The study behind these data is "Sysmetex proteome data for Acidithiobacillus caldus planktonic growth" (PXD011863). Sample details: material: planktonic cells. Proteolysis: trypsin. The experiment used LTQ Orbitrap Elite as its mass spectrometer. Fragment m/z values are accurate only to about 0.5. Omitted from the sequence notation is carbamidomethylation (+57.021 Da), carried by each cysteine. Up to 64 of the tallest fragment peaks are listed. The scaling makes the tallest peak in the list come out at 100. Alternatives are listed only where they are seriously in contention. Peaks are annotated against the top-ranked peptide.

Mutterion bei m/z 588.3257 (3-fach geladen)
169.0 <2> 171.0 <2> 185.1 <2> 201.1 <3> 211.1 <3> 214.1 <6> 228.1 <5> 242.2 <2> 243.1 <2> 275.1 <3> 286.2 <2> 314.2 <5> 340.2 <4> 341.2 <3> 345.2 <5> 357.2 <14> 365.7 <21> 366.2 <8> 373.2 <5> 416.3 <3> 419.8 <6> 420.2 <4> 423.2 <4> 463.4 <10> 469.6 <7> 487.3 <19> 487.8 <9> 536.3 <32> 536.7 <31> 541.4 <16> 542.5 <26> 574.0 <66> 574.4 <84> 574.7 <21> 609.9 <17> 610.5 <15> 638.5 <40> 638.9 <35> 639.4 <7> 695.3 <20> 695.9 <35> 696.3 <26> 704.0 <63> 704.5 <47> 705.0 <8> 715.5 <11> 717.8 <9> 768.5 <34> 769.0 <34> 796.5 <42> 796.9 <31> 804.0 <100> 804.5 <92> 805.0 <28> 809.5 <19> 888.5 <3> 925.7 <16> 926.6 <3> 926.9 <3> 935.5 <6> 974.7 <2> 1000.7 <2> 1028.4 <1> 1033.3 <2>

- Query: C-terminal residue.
  Lysine, symbol K.

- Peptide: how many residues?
  The peptide is 15 residues long.

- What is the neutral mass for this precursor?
  1761.955 Da, obtained as 3 × (m/z − 1.00728).

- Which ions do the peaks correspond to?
  y(6) (715.5); y(8) +PL (925.7); y(8)++ (463.4); y(9)++ +R (541.4); y(10)++ +H (609.9); y(11)++ +G (638.5); y(12)++ +M (704.0); y(13)++ +E (768.5); y(14)++ +A (804.0); y(14)+++ (536.3); b(2) +[+43.0058]-IA (228.1); b(3) +E (357.2); b(7)++ (419.8); b(8) +P (935.5); y(8) isotope (926.6)

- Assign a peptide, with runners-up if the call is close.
  [+43.0058]-IAEMGHRPLLVVQEK, probable

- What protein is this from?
  Carboxysome peptide A (BAE27_10690, A0A1E7YRN0), residues 16 to 30.

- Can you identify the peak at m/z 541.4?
  At m/z 541.4 the ion is y(9)++, which denotes the last 9 residues (RPLLVVQEK), charge 2+.

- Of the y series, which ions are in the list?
  y6, y8, y9, y10, y11, y12, y13 and y14.